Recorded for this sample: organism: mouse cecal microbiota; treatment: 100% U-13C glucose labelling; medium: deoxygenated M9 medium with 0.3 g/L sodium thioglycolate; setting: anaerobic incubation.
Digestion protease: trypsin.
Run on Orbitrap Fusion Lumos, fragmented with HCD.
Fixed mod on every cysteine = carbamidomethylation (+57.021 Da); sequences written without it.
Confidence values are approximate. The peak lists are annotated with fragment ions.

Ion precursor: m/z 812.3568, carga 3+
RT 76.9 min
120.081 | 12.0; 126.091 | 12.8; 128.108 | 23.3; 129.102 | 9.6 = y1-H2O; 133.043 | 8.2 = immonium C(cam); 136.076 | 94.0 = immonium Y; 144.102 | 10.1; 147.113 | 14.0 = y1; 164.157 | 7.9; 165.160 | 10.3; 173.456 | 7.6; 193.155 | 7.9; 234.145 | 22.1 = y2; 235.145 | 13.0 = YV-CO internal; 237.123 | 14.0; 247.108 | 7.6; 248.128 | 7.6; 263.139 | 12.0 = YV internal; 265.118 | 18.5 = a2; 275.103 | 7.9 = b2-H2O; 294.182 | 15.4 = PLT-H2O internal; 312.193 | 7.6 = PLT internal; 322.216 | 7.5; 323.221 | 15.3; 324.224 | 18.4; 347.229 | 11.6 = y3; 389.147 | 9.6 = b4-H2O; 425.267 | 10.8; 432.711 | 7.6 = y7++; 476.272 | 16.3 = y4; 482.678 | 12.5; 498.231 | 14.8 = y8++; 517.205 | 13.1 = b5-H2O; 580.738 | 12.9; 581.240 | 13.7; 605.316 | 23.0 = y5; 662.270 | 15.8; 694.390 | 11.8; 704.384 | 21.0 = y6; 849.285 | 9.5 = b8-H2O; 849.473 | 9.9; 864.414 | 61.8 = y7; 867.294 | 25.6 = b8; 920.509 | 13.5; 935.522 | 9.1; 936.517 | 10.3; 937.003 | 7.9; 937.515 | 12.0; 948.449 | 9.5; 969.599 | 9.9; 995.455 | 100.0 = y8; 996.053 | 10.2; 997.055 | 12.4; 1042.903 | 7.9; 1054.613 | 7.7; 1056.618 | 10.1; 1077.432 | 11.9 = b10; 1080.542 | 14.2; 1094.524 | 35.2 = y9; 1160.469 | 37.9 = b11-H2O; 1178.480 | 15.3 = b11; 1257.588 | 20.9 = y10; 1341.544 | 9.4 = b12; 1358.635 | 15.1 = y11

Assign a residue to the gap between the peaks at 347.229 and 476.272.
With a residue mass of 129.043, glutamate (E) matches the gap of 129.043.

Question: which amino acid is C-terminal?
Lysine, written K.

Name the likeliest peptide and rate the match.
EYGGQGCDPLTYVMCVEELSK
Confidence: 99%

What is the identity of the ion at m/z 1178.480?
m/z 1178.480 is assigned as b11, that is, the first 11 residues (EYGGQGCDPLT), charge 1+.

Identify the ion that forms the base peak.
m/z 995.455: y8, the last 8 residues (MCVEELSK), charge 1+.

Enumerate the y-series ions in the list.
y1, y2, y3, y4, y5, y6, y7, y8, y9, y10 and y11.

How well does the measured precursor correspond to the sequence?
By calculation the m/z is 812.3570, which means an error of -0.2 ppm.